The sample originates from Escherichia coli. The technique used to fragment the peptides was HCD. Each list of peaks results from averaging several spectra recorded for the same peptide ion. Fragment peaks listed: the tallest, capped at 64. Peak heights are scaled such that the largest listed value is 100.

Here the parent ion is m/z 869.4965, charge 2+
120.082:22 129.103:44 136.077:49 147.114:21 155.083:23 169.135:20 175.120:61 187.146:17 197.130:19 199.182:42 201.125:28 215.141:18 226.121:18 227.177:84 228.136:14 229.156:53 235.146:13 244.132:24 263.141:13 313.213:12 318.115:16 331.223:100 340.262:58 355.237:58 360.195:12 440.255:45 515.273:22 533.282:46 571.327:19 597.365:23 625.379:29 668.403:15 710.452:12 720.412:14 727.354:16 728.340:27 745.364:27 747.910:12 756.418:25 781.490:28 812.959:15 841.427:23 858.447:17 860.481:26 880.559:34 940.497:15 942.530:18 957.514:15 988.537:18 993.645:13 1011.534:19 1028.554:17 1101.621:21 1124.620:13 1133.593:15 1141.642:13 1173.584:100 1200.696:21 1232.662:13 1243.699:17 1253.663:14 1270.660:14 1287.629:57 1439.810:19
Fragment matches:
y1 175.120
y2 331.223
y4 533.282
y6 745.364
y7 858.447
y8 957.514
y9 1028.554
y10 1141.642
y10 2+ 571.327
y13 2+ 756.418
y14 2+ 812.959
b2 227.177
b3 355.237
b5 597.365
b6 710.452
b7 781.490
b8 880.559
b9 993.645
y2-H2O 313.213
y4-H2O 515.273
y6-H2O 727.354
y6-NH3 728.340
y7-NH3 841.427
y8-NH3 940.497
y9-NH3 1011.534
y10-NH3 1124.620
y11-NH3 1253.663
y13-NH3 2+ 747.910
a2 199.182
Call: ILQIELAVLPDSDRR
Conf.: confident
Lower-ranked matches: n/a
Share of listed intensity explained: 47%; Backbone bonds with an ion: 11 of 14; From protein: Ribosomal RNA large subunit methyltransferase J (rlmJ, P37634); Taxon: Escherichia coli; Stretches of unproven order: I4-E5, P10-D11, S12-D13